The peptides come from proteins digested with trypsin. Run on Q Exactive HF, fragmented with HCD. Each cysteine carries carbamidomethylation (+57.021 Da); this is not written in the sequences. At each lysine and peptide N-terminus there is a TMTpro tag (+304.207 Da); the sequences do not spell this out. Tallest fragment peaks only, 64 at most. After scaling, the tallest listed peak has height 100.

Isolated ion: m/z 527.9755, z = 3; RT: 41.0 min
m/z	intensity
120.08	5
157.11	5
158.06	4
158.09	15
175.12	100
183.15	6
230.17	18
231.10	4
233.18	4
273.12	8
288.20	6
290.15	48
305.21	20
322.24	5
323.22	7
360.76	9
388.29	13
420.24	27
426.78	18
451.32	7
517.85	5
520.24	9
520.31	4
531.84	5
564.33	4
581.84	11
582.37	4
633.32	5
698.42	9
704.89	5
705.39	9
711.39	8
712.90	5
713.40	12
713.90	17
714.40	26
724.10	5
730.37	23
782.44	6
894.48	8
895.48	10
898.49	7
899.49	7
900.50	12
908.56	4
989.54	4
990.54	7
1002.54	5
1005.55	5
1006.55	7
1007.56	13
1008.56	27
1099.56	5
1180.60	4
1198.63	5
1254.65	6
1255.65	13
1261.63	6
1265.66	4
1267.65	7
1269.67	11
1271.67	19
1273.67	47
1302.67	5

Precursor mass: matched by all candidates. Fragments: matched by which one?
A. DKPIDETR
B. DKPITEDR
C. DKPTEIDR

B, DKPITEDR.

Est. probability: 99%
Explained peaks:
y(1)-H2O: 157.11
y(1)-NH3: 158.09
y(1): 175.12
y(2)-NH3: 273.12
y(2): 290.15
cleaved tag: 305.21
b(1): 420.24
b(2) 2+: 426.78
y(4): 520.24
b(4) 2+: 531.84
y(7) 2+: 581.84
b(5) 2+: 582.37
y(5): 633.32
y(6): 730.37